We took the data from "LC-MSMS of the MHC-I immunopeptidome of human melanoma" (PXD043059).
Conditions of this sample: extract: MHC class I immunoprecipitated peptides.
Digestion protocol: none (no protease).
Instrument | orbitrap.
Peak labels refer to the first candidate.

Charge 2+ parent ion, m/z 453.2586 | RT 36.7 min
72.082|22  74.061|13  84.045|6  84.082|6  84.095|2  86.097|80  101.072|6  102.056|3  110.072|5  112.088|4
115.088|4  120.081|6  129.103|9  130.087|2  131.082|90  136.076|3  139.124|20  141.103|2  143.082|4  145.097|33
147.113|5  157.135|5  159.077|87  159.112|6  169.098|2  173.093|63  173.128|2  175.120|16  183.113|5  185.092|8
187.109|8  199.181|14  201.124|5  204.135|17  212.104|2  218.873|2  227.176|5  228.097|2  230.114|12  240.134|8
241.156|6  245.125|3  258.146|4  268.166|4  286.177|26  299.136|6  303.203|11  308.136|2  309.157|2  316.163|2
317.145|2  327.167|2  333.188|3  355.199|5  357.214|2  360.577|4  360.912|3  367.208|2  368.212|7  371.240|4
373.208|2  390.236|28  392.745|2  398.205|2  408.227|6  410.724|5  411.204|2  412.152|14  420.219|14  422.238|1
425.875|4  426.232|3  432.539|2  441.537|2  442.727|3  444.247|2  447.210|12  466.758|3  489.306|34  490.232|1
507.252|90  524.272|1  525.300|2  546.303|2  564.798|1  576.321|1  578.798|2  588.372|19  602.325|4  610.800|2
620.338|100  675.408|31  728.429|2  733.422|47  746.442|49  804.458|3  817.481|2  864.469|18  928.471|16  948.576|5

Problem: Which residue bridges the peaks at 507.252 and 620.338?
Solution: That is a gap of 113.086, so it matches leucine or isoleucine (L/I) (residue mass 113.084).

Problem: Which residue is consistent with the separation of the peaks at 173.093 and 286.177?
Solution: Peak-to-peak difference 113.084; matches leucine or isoleucine (L/I), residue mass 113.084.

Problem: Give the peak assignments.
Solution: 74.06 = a1; 86.10 = imm(L/I); 112.09 = imm(R-NH3); 131.08 = internal SA-CO; 145.10 = a2; 159.08 = internal SA; 173.09 = b2; 173.13 = internal LS-CO; 175.12 = y1; 183.11 = internal LS-H2O; 199.18 = internal IL-CO; 201.12 = internal LS; 227.18 = internal IL; 245.13 = y2-NH3; 268.17 = b3-H2O; 286.18 = b3; 316.16 = y3-NH3; 333.19 = y3; 420.22 = y4; 444.25 = precursor-H2O(2+); 490.23 = y5-NH3; 507.25 = y5; 602.33 = y6-H2O; 620.34 = y6; 733.42 = y7; 804.46 = y8

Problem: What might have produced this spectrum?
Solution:
1. TAILSSASR (very high)

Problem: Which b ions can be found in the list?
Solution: b2 and b3.